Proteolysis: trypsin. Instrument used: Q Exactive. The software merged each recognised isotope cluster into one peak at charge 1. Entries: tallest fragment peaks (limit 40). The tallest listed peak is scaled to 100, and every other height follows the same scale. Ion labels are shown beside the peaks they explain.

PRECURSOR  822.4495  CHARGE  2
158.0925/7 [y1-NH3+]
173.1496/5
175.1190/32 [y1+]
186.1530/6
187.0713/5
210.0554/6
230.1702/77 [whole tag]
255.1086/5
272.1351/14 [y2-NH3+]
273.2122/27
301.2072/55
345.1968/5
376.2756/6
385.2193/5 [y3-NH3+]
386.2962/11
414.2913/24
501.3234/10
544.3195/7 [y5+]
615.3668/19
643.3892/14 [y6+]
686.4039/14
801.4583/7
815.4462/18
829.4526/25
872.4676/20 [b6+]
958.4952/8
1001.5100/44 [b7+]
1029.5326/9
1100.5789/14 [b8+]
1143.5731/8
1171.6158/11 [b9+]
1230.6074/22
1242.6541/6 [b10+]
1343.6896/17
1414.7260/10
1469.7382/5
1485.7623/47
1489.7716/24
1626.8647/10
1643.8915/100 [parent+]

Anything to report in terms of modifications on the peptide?
The answer is yes: a TMT 6/10/11-plex tag on the N-terminus.

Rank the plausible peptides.
(tmt)-LQNAESEVAALNR
Chance of being right: 0.99